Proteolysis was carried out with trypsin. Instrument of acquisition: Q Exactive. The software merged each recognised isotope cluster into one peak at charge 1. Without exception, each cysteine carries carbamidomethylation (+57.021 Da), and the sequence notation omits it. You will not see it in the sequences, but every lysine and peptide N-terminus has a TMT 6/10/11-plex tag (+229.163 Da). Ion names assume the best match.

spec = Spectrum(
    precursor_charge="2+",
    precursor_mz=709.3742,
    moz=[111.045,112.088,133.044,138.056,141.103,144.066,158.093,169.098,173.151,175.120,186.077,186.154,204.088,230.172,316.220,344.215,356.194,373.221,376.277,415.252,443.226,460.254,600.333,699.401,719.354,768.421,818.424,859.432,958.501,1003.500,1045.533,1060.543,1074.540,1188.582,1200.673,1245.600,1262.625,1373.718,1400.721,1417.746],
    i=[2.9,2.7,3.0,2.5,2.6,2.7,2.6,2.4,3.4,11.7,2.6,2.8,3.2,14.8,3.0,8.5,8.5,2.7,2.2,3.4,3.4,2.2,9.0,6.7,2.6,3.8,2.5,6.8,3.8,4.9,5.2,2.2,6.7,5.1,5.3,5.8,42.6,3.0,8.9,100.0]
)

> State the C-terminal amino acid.
The residue is arginine (R).

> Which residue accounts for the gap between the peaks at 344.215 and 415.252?
The residue mass of alanine (A) is 71.037, which matches the gap of 71.037.

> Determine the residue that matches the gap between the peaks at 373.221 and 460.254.
The separation is 87.033, consistent with serine (S) at residue mass 87.032.

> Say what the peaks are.
y1 +R (175.120); y3 +PT (373.221); y4 +S (460.254); y6 +CV (719.354); y7 +V (818.424); y9 +GQ (1003.500); y10 +A (1074.540); b1 +N (344.215); b2 +A (415.252); b4 +GQ (600.333); b5 +V (699.401); b6 +C (859.432); b7 +V (958.501); b8 +S (1045.533); y1-NH3 (158.093); y3-NH3 (356.194); y4-NH3 (443.226); a1 (316.220); p (1417.746); immonium R-NH3 (112.088); immonium C(cam) (133.044); cleaved tag (230.172)

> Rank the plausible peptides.
  NAGQVCVSPTR, near certain, 99%

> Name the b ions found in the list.
b1, b2, b4, b5, b6, b7 and b8.

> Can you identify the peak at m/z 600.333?
m/z: 600.333 | Ion: b4 | Description: the first 4 residues (NAGQ), charge 1+

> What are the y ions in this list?
y1, y3, y4, y6, y7, y9 and y10.